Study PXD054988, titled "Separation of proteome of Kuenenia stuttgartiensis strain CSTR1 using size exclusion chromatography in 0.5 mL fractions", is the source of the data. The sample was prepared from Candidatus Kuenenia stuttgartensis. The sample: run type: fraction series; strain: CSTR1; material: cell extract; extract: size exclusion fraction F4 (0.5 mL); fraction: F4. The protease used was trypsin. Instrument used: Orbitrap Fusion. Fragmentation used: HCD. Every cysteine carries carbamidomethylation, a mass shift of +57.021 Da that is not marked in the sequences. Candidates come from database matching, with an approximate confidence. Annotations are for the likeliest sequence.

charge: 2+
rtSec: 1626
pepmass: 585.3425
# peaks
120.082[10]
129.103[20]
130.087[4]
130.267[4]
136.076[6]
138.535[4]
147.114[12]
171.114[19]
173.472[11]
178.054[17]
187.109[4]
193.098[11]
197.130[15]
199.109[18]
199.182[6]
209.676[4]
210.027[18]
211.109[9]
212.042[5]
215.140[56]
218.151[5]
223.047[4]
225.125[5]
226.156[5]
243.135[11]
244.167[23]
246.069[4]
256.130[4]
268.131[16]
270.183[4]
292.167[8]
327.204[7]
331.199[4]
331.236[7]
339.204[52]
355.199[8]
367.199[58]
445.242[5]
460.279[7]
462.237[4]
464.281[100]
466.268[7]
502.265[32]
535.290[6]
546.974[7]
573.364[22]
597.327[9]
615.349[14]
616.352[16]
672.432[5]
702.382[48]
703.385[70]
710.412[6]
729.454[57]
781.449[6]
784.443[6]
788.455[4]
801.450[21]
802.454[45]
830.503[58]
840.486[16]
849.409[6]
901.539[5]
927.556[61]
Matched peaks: 464.281 [y9^2], 927.556 [y9], 830.503 [y8], 729.454 [y7], 215.140 [a2], 573.364 [y5], 129.103 [y1-18], 147.114 [y1], 243.135 [b2], 597.327 [b6], 355.199 [int PTGV], 331.236 [y3], 460.279 [y4], 710.412 [b7], 672.432 [y6], 225.125 [b2-18], 218.151 [y2], 130.087 [y1-17], 270.183 [int GVL], 256.130 [int PTG]
Leading candidate: ELPTGVLELAK
Posterior probability: 99%
Close rivals: none
Modifications: none
Precursor mass error: +0.1 ppm
Cleavages seen: 9 of 10
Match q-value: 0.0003
Measured neutral mass: 1168.670 Da
Residues whose order the peaks leave open: E1-L2